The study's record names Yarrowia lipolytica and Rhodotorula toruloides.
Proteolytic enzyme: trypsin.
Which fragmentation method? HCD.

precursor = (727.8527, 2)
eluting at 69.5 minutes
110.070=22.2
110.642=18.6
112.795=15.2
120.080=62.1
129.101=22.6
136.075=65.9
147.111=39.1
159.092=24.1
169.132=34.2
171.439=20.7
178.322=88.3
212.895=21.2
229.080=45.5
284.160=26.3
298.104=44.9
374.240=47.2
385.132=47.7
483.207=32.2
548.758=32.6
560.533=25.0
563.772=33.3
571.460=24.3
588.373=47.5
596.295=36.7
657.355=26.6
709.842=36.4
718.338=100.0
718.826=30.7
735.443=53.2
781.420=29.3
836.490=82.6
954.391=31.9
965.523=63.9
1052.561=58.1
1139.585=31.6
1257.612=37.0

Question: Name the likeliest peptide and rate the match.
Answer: [Acetyl]-ADSSSETFTLNIK - 99%

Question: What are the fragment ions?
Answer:
* 147.111 = y1
* 374.240 = y3
* 588.373 = y5
* 735.443 = y6
* 836.490 = y7
* 965.523 = y8
* 1052.561 = y9
* 1139.585 = y10
* 229.080 = b2
* 129.101 = y1-H2O
* 298.104 = b3-H2O
* 385.132 = b4-H2O
* 120.080 = imm. F

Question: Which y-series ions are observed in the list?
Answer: y1, y3, y5, y6, y7, y8, y9 and y10.

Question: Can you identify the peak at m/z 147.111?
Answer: The peak at m/z 147.111 comes from y1, that is, the last residue (K), charge 1+.